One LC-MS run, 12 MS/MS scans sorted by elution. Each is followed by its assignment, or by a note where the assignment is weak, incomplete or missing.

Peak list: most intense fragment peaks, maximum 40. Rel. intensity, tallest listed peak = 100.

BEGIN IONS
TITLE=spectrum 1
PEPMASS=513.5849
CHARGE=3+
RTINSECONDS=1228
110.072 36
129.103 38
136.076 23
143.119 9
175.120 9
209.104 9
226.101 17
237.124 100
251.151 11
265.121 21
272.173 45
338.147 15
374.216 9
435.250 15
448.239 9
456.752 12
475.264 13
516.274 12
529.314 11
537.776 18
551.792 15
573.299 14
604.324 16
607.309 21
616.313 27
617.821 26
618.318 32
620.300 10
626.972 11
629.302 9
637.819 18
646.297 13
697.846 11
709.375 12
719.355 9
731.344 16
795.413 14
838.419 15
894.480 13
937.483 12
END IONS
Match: TYEAHVEHK(carb)EPR
Assignment confidence: 0.45
Could also be: none close
Fragment assignments:
ion	m/z
y1	175.120
y2	272.173
y5	709.375
y6	838.419
y7	937.483
y8^2	537.776
y9^2	573.299
y10^2	637.819
y11^2	719.355
b2	265.121
y10-NH3^2	629.302
a2	237.124
internal-AH	209.104
internal-EAH	338.147
immonium H	110.072
immonium Y	136.076

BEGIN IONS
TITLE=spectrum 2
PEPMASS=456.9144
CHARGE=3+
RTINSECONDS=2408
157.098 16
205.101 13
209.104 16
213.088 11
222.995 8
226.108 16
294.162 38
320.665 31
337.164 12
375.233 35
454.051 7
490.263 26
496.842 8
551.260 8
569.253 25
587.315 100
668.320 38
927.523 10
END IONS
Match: TMAHQVLPDVTR isolated at M+1
Assignment confidence: 0.99
Could also be: none close
Fragment assignments:
ion	m/z
y3	375.233
y4	490.263
y5	587.315
y5^2	294.162
y8	927.523
b5	569.253
b6	668.320
a2	205.101
internal-AH	209.104
internal-PD	213.088
internal-AHQ	337.164

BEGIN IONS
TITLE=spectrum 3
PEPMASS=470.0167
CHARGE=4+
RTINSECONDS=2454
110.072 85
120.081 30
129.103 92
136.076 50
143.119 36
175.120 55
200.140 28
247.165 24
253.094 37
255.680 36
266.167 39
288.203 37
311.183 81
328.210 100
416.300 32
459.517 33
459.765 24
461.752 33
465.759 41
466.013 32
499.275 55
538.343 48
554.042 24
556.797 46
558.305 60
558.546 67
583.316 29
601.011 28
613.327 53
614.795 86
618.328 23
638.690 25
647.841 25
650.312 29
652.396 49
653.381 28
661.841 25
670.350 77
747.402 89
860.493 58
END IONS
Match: RK(carb)PLNIDHLSEDKLR
Assignment confidence: 0.80
Could also be: (carb)-RKPLNIDHLSEDKLR [0.10]
The peaks do not settle the modification site.
Fragment assignments for the first candidate:
ion	m/z
y1	175.120
y2	288.203
y3	416.300
y4^2	266.167
y6	747.402
y7	860.493
y8^2	499.275
y9^2	556.797
y10^2	613.327
y11^2	670.350
b2	328.210
b4	538.343
b5	652.396
y3-NH3^2	200.140
y11-NH3^2	661.841
b2-NH3	311.183
prec-NH3^4	465.759
internal-DH	253.094
immonium H	110.072
prec-NH3^4 isotope	466.013

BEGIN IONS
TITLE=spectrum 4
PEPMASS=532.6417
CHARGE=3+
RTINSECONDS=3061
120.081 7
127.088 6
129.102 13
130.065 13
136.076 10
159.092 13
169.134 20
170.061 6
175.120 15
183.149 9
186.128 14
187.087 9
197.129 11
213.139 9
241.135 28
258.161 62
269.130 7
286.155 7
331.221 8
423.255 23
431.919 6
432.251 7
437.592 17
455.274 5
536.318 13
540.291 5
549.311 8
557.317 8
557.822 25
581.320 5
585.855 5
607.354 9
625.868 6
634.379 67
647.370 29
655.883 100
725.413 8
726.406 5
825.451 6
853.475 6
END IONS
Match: WVPVTK(carb)TAIPERR
Assignment confidence: 0.85
Could also be: none close
Fragment assignments:
ion	m/z
y1	175.120
y2	331.221
y4	557.317
y9^2	557.822
y10^2	607.354
y11^2	655.883
y11^3	437.592
b2	286.155
y4-NH3	540.291
y9-NH3^2	549.311
y11-NH3^2	647.370
a2	258.161
internal-VP-CO	169.134
internal-VP	197.129
immonium W	159.092

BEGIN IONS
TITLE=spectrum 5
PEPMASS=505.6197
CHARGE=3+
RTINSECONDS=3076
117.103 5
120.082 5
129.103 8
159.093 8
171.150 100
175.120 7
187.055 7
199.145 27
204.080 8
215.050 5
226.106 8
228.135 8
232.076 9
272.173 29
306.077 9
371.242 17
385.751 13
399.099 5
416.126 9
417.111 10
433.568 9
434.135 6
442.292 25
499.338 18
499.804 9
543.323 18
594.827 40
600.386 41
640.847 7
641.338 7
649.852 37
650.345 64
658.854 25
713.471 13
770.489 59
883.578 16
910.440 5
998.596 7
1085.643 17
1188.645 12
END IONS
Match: VVQCSDLGLKEVPK
Assignment confidence: 0.90
Could also be: none close
Fragment assignments:
ion	m/z
y5	600.386
y6	713.471
y7	770.489
y7^2	385.751
y8	883.578
y8^2	442.292
y9	998.596
y9^2	499.804
y10	1085.643
y10^2	543.323
y11	1188.645
y11^2	594.827
y12^2	658.854
b2	199.145
y1-H2O	129.103
y4-NH3^2	228.135
y12-H2O^2	649.852
y12-NH3^2	650.345
a2	171.150
internal-CSD	306.077

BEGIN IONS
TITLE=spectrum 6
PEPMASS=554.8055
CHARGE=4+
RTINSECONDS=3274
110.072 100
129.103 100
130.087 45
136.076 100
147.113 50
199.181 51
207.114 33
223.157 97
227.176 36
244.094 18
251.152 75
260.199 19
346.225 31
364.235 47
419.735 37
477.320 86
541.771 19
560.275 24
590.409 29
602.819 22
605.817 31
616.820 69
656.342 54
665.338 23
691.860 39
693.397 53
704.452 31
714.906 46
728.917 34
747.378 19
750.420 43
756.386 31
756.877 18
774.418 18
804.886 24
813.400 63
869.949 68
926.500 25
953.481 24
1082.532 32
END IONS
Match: HILIINEATKEDAGRYMIK isolated at M+1
Assignment confidence: 0.99
Could also be: none close
Fragment assignments:
ion	m/z
y1	147.113
y2	260.199
y7^2	419.735
y8	953.481
y9	1082.532
y9^2	541.771
y10^2	605.817
y11^2	656.342
y12^2	691.860
y13^2	756.386
y14^2	813.400
y15^2	869.949
y16^2	926.500
b2	251.152
b3	364.235
b4	477.320
b5	590.409
b6	704.452
y1-H2O	129.103
y1-NH3	130.087
y13-H2O^2	747.378
y14-NH3^2	804.886
b3-H2O	346.225
a2	223.157
internal-IL-CO	199.181
internal-IL	227.176
internal-NE	244.094
immonium H	110.072
immonium Y	136.076

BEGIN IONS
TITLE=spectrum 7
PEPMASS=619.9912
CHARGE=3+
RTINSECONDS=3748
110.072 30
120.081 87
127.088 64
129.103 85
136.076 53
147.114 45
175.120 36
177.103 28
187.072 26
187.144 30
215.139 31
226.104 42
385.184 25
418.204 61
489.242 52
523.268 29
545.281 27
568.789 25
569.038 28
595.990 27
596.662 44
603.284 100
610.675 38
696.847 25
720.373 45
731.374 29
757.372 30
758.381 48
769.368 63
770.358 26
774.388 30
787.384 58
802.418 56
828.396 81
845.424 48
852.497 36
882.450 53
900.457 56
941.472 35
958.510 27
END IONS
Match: SHQGIYTLLAK(carb)NAGGER
Assignment confidence: 0.90
Could also be: none close
Fragment assignments:
ion	m/z
y1	175.120
y4	418.204
y5	489.242
y6	603.284
y7	774.388
y8	845.424
y9	958.510
b5	523.268
b7	787.384
b8	900.457
y7-NH3	757.372
y8-NH3	828.396
y9-NH3	941.472
b7-H2O	769.368
b7-NH3	770.358
b7-H2O^2	385.184
b8-H2O	882.450
internal-GE	187.072
internal-TL-CO	187.144
internal-TL	215.139
immonium H	110.072
immonium Y	136.076

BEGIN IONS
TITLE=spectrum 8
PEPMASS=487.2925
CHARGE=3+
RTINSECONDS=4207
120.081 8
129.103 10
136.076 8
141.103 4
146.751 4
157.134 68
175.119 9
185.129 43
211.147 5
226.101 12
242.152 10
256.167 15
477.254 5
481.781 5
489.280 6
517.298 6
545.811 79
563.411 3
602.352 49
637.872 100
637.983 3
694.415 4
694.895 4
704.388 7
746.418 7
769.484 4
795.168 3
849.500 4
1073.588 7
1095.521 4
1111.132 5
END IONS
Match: ALALGALQNIRYR isolated at M+1
Assignment confidence: 0.99
Could also be: none close
Fragment assignments:
ion	m/z
y1	175.119
y7^2	481.781
y8^2	517.298
y9^2	545.811
y10^2	602.352
y11^2	637.872
y12^2	694.415
b2	185.129
b3	256.167
y3-NH3	477.254
y5-NH3	704.388
y9-NH3	1073.588
a2	157.134
internal-LQ	242.152
immonium Y	136.076

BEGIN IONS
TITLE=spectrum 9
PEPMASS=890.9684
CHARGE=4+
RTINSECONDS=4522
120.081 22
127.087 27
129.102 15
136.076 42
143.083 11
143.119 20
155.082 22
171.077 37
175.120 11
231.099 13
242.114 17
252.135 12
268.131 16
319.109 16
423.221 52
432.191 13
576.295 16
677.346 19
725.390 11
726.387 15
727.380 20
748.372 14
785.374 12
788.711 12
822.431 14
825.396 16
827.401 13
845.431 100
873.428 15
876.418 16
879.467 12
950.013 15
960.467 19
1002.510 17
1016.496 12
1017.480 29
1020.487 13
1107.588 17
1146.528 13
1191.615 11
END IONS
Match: C(cam)SALLTVKEPATITDKAVSIDVTEGDPATLQC(cam)R isolated at M+1
Assignment confidence: 0.90
Could also be: none close
Fragment assignments:
ion	m/z
y1	175.120
y4	576.295
y5	677.346
y6	748.372
y7	845.431
y7^2	423.221
y8	960.467
y9	1017.480
y10	1146.528
b3	319.109
b4	432.191
b9	1002.510
b18^2	950.013
b21^2	1107.588
b7-H2O	727.380
internal-TE	231.099

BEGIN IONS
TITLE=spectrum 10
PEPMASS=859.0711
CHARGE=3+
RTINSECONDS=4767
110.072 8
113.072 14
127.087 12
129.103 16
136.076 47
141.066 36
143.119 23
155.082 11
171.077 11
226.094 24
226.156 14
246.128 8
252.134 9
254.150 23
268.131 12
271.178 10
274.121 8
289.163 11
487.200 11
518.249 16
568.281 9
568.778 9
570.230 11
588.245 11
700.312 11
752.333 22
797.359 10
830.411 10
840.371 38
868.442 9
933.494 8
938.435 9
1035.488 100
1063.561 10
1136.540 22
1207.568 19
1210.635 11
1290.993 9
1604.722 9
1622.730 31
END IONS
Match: (carb)-PIC(cam)GPSNAIPSC(cam)AATPSVGFGSDNR
Assignment confidence: 0.35
Could also be: none close
Fragment assignments:
ion	m/z
y2	289.163
y7	752.333
y9	938.435
y10	1035.488
y10^2	518.249
y11	1136.540
y11^2	568.778
y12	1207.568
y16	1622.730
b1	141.066
b2	254.150
b8	840.371
y16-H2O	1604.722
a1	113.072
a2	226.156
internal-GP-CO	127.087
internal-GP	155.082
internal-IC(cam)-CO	246.128
internal-IC(cam)	274.121
internal-PSC(cam)AA	487.200
internal-PSC(cam)AAT	588.245

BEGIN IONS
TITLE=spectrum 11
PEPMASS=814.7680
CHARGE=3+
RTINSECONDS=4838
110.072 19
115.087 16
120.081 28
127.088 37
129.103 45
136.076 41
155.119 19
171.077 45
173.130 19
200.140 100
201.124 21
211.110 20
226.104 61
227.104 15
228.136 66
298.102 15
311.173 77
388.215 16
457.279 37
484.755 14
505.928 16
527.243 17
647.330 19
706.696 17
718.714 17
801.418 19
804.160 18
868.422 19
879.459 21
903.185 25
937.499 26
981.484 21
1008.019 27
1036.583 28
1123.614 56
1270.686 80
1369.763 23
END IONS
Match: NLTVTETQDAVFSVELTHPNVK
Assignment confidence: 0.90
Could also be: none close
Fragment assignments:
ion	m/z
y4	457.279
y8	937.499
y9	1036.583
y10	1123.614
y11	1270.686
y12	1369.763
y18^2	1008.019
b2	228.136
y1-H2O	129.103
b2-NH3	211.110
b3-H2O	311.173
a2	200.140
internal-TV-CO	173.130
internal-TV	201.124
immonium H	110.072
immonium F	120.081

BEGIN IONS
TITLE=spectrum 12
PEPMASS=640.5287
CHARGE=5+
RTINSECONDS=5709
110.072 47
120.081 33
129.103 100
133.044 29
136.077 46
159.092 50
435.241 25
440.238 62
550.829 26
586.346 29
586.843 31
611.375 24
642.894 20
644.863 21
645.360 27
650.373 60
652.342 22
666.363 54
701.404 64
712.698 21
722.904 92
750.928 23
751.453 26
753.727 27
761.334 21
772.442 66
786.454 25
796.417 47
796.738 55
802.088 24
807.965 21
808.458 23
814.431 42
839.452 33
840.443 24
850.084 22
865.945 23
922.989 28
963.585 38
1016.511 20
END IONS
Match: LRPLMPAIAHALFMDITHDNEC(cam)PIQHR isolated at M+2
Assignment confidence: 0.85
Could also be: LRPLMPAIAHALFMDITHDN(deam)EC(cam)PIQHR isolated at M+1 [0.05]
Either deamidation, or the instrument picked a heavier isotope.
Fragment assignments for the first candidate:
ion	m/z
y3	440.238
y5	650.373
b5	611.375
b9	963.585
b10^2	550.829
b11^2	586.346
b12^2	642.894
b15^2	839.452
b21^3	796.417
immonium H	110.072
immonium F	120.081
immonium C(cam)	133.044
b11^2 isotope	586.843

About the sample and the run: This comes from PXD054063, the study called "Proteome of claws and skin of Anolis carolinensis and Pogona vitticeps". Organisms in this study: Anolis carolinensis and Pogona vitticeps. Tissue lysed in urea/thiourea/CHAPSO/DTT at 70 °C, homogenized, reduced, alkylated, SP3 bead cleanup, trypsin/LysC digestion, SPE; nano-LC Ultimate 3000 with Orbitrap Exploris 480 and FAIMS. The sample: material: back skin. Protease used: trypsin. Instrument and fragmentation method: Orbitrap Exploris 480, HCD.